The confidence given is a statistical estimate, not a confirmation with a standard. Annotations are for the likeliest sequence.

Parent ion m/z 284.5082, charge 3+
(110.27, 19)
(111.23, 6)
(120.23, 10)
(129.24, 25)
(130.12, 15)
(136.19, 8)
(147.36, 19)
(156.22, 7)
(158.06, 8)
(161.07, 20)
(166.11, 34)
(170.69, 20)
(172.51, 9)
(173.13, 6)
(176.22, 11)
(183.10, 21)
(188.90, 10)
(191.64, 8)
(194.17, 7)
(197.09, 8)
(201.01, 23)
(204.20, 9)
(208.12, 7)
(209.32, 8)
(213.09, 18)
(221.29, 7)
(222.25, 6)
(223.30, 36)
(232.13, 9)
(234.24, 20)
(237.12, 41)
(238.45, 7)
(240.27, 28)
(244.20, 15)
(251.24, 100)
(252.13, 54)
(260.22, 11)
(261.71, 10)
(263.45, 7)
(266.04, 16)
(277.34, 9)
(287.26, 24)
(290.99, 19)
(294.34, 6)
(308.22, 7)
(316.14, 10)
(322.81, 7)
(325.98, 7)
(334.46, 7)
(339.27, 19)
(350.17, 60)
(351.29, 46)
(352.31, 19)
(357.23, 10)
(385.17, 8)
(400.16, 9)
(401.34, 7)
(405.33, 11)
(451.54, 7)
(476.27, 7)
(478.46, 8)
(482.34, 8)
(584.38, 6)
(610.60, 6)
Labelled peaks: 110.27 [immonium H] | 147.36 [y1] | 223.30 [a2] | 251.24 [b2] | 260.22 [y2] | 350.17 [b3] | 478.46 [b5]
Interpretation: LHVAGNLK
Match probability: 85%
Calculated monoisotopic mass: 850.5025 Da
Precursor mass error: +0.3 ppm
Matched intensity: 25%
Cleavages seen: 5 of 7
Precursor neutral mass: 850.503 Da
Stretches of unproven order: L1-H2, A4-G5

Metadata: Derived from Homo sapiens. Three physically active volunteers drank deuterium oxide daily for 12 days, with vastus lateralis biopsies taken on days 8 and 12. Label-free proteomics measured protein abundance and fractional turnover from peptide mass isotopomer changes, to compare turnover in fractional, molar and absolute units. Muscle homogenised in Triton buffer, soluble fraction FASP trypsin digested, spiked with yeast ADH1; nanoLC C18 90 min gradient, data-dependent HCD MS/MS on Orbitrap Fusion. Sample conditions: material: vastus lateralis muscle; clinical group: healthy, physically active; treatment: daily deuterium oxide (D2O) intake; time: day 8 of D2O intake. Cleavage enzyme: trypsin. Acquisition details: instrument Q Exactive HF, fragmentation HCD. Fragment tolerance: 0.5 m/z.